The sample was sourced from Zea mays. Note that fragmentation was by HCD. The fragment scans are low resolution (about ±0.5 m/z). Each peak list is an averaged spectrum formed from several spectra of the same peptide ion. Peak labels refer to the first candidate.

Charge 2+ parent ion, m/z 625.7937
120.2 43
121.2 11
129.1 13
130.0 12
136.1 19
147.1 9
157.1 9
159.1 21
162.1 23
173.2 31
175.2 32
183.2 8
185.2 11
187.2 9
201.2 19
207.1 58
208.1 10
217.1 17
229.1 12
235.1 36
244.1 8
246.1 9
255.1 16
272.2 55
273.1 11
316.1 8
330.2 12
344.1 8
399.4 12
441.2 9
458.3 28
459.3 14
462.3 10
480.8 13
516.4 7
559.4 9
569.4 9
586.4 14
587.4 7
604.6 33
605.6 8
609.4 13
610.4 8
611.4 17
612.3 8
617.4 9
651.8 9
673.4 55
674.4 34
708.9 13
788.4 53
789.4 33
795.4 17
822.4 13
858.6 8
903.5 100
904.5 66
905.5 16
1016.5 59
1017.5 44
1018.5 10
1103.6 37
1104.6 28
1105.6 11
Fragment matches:
  175.2 y1
  272.2 y2
  458.3 y3
  586.4 y4
  673.4 y5
  788.4 y6
  903.5 y7
  1016.5 y8
  1103.6 y9
  235.1 b2
  157.1 y1-H2O
  217.1 b2-H2O
  330.2 b3-H2O
  207.1 a2
  159.1 imm(W)
  789.4 y6 isotope
  904.5 y7 isotope
  1017.5 y8 isotope
  1104.6 y9 isotope
Best hit: FSLDDSQWPR, near certain
Molecular formula: C56H79N15O18
Monoisotopic mass: 1249.5728 Da
Intensity explained: 56%